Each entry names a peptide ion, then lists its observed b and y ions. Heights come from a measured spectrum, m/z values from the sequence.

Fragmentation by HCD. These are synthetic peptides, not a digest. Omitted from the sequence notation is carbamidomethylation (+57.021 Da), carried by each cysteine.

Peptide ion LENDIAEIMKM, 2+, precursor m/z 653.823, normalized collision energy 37
1193.554 | 100 y10+; 1064.511 | 220 y9+; 950.469 | 120 y8+; 835.442 | 150 y7+; 785.368 | 50 b7+; 722.358 | 450 y6+;
656.325 | 190 b6+; 651.320 | 210 y5+; 585.288 | 50 b5+; 522.278 | 290 y4+; 472.204 | 430 b4+; 409.194 | 490 y3+;
357.177 | 110 b3+; 278.153 | 1000 y2+; 243.134 | 930 b2+; 150.058 | 70 y1+

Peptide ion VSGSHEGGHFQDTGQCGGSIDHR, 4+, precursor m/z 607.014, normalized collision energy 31
901.394 | 450 y8+; 848.365 | 200 b9+; 789.342 | 170 y14++; 775.993 | 210 y22+++; 762.827 | 520 b15++; 746.982 | 240 y21+++;
741.364 | 790 y7+; 698.965 | 120 y19+++; 698.797 | 680 b14++; 684.342 | 470 y6+; 670.287 | 270 b13++; 651.778 | 130 y12++;
627.321 | 300 y5+; 619.763 | 230 b12++; 597.263 | 80 b6+; 594.265 | 80 y11++; 562.249 | 230 b11++; 540.289 | 250 y4+;
451.201 | 310 y8++; 447.194 | 50 b13+++; 427.205 | 350 y3+; 424.686 | 150 b9++; 371.186 | 150 y7++; 342.675 | 60 y6++;
314.164 | 50 y5++; 312.178 | 1000 y2+; 270.648 | 40 y4++; 187.108 | 80 b2+; 175.119 | 80 y1+; 156.593 | 40 y2++

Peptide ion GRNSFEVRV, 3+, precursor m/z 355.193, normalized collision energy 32
691.316 | 30 b6+; 649.367 | 60 y5+; 562.273 | 120 b5+; 502.298 | 1000 y4+; 415.205 | 550 b4+; 373.256 | 810 y3+;
328.173 | 270 b3+; 274.187 | 590 y2+; 214.130 | 150 b2+; 118.086 | 30 y1+

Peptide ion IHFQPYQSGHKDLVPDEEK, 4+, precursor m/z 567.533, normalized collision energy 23
871.423 | 154 y15++; 825.923 | 308 b14++; 786.393 | 77 b6+; 776.389 | 154 b13++; 741.365 | 385 y13++; 677.336 | 308 y12++;
672.994 | 154 y17+++; 623.330 | 77 b5+; 617.278 | 1000 y5+; 581.285 | 77 y15+++; 550.951 | 385 b14+++; 548.934 | 77 y14+++;
526.277 | 231 b4+; 457.730 | 154 b7++; 393.700 | 154 b6++; 309.142 | 539 y5++; 251.150 | 154 b2+

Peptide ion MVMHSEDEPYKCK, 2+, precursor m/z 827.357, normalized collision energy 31
1423.598 | 120 y11+; 1347.571 | 190 b11+; 1292.558 | 370 y10+; 1219.476 | 250 b10+; 1155.499 | 910 y9+; 959.360 | 490 b8+;
939.424 | 190 y7+; 830.317 | 280 b7+; 824.397 | 340 y6+; 761.837 | 110 y12++; 754.304 | 100 b12++; 715.290 | 110 b6+;
712.303 | 780 y11++; 695.354 | 530 y5+; 646.782 | 750 y10++; 586.248 | 150 b5+; 499.216 | 340 b4+; 435.238 | 280 y3+;
307.143 | 1000 y2+; 231.116 | 440 b2+; 147.113 | 70 y1+

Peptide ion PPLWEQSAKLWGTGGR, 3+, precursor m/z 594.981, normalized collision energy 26
1037.542 | 260 b9+; 909.446 | 410 b8+; 874.489 | 70 y8+; 843.442 | 710 y15++; 838.409 | 100 b7+; 794.915 | 190 y14++;
751.377 | 40 b6+; 746.394 | 490 y7+; 738.373 | 320 y13++; 668.856 | 210 b11++; 645.333 | 120 y12++; 633.310 | 1000 y6+;
623.319 | 80 b5+; 580.812 | 110 y11++; 575.816 | 610 b10++; 516.783 | 30 y10++; 494.276 | 40 b4+; 473.267 | 30 y9++;
447.231 | 710 y5+; 437.748 | 90 y8++; 390.210 | 80 y4+; 373.701 | 80 y7++; 317.159 | 30 y6++; 308.197 | 30 b3+;
289.162 | 30 y3+; 175.119 | 30 y1+